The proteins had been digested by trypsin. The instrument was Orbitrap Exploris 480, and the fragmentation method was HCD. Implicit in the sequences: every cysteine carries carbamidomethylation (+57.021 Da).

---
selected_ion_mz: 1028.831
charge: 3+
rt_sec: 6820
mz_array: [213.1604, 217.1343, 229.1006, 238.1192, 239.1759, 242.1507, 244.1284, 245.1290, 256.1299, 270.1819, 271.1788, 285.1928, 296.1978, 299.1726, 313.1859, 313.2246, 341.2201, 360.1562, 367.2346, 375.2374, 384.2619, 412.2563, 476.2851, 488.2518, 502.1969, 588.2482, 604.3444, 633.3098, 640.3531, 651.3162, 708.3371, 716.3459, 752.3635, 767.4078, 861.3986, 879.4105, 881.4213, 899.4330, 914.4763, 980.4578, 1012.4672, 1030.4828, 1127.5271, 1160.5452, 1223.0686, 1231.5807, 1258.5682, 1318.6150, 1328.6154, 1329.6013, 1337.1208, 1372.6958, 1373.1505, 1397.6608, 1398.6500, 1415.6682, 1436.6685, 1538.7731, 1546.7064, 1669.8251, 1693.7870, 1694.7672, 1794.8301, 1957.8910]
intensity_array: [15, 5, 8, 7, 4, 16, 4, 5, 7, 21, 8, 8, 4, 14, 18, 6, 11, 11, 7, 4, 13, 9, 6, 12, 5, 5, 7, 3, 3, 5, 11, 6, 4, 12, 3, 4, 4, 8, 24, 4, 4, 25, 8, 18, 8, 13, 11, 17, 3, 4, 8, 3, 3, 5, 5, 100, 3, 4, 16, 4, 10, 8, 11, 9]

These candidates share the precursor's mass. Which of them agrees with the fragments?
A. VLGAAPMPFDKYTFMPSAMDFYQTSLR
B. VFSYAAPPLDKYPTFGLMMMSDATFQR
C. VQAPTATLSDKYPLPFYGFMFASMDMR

Candidate A. Matching b and y ions: 24 for A, 1 for B and 2 for C.

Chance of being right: 0.99
Ion assignments:
- b2, 213.1604
- internal PF-CO, 217.1343
- internal PM, 229.1006
- internal PSA-H2O, 238.1192
- internal LGA, 242.1507
- internal DK, 244.1284
- internal PF, 245.1290
- internal PSA, 256.1299
- b3, 270.1819
- y2-NH3, 271.1788
- internal LGAA, 313.1859
- a4, 313.2246
- b4, 341.2201
- internal PFD, 360.1562
- y3, 375.2374
- a5, 384.2619
- b5, 412.2563
- y4, 476.2851
- internal PFDK, 488.2518
- internal PSAMD, 502.1969
- internal PMPFD, 588.2482
- y5, 604.3444
- b7, 640.3531
- internal PFDKY, 651.3162
- y12^2+, 708.3371
- internal PMPFDK, 716.3459
- internal PFDKYT, 752.3635
- y6, 767.4078
- y7, 914.4763
- y9, 1160.5452
- y20^2+, 1223.0686
- y10, 1231.5807
- y11, 1318.6150
- y22-NH3^2+, 1328.6154
- y22^2+, 1337.1208
- y12-H2O, 1397.6608
- y12-NH3, 1398.6500
- y12, 1415.6682
- y25^2+, 1436.6685
- b14, 1538.7731
- y13, 1546.7064
- b15, 1669.8251
- y14, 1693.7870
- y15, 1794.8301
- y16, 1957.8910